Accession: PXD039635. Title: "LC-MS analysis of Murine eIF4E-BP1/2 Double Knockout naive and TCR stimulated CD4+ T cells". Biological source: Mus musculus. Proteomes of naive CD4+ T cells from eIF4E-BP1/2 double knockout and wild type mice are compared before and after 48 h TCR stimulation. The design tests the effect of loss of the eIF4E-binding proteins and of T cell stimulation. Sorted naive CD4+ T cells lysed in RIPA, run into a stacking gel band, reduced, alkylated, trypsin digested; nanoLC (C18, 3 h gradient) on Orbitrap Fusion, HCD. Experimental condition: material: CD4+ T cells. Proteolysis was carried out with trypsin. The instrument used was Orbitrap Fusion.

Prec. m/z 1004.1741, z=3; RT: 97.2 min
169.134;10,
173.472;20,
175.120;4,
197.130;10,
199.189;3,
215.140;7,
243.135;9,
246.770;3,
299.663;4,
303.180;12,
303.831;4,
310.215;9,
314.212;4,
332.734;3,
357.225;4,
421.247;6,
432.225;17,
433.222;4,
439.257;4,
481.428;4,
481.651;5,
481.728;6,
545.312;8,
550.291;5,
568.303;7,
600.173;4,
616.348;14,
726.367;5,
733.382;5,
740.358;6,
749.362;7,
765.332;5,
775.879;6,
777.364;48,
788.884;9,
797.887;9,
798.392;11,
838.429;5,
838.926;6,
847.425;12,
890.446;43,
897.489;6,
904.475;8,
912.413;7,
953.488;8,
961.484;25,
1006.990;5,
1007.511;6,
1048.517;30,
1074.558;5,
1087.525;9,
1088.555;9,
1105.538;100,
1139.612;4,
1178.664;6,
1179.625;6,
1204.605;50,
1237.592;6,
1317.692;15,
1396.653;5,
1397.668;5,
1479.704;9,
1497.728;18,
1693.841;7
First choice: ELLTEFGYKGEETPVIVGSALC[+58.0055]ALEQR
Certainty: secure, 99%
Could also be: none
PTMs: carboxymethylation on C22
Formula: C133H212N32O45S
Precursor mass error: -0.0 ppm
Explained intensity: 77%
Cleavages seen: 17 of 26
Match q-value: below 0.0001
Observed mass: 3009.500 Da
Order taken from the database: E1-L2, L3-F6, G7-E12
Peak labels:
| m/z | ion |
|---|---|
| 1105.54 | y10 |
| 1204.61 | y11 |
| 777.36 | y6 |
| 890.45 | y7 |
| 1048.52 | y9 |
| 961.48 | y8 |
| 1497.73 | b13 |
| 432.23 | y3 |
| 1317.69 | y12 |
| 616.35 | y5 |
| 847.43 | b15^2 |
| 303.18 | y2 |
| 798.39 | b14^2 M+1 |
| 197.13 | int. PV |
| 169.13 | int. PV-CO |
| 1087.53 | y10-H2O |
| 310.22 | int. PVI |
| 788.88 | b14-H2O^2 |
| 243.14 | b2 |
| 1479.70 | b13-H2O |
| 797.89 | b14^2 |
| 953.49 | b17^2 |
| 545.31 | y4 |
| 1693.84 | b15 |
| 568.30 | b5-H2O |
| 749.36 | b13^2 |
| 215.14 | a2 |
| 740.36 | b13-H2O^2 |
| 838.93 | b15-H2O^2 M+1 |
| 1397.67 | b12 M+1 |
| 1396.65 | b12 |
| 733.38 | b6 |
| 838.43 | b15-H2O^2 |
| 175.12 | y1 |
| 439.26 | b4-H2O |